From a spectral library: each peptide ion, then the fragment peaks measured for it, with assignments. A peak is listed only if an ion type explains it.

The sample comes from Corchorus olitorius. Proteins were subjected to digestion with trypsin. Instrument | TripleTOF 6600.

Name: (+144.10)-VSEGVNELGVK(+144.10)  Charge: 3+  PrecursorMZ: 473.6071
<pre>
447.305, 1.00 y3
517.283, 0.66 b4
145.111, 0.41 tag ion
291.213, 0.30 y1
460.253, 0.29 b3
390.285, 0.23 y2
244.180, 0.23 b1
616.342, 0.18 b5
331.204, 0.12 b2
560.391, 0.12 y4
</pre>
Confidence: firm

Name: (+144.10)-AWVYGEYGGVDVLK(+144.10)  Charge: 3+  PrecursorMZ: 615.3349
<pre>
136.074, 1.00 imm Y
291.220, 0.22 y1
501.287, 0.20 b3
404.300, 0.18 y2
402.229, 0.09 b2
850.417, 0.08 b6
664.351, 0.06 b4
618.386, 0.04 y4
221.093, 0.04 int YG
774.472, 0.04 y6
831.515, 0.04 y7
721.386, 0.03 b5
</pre>
Confidence: firm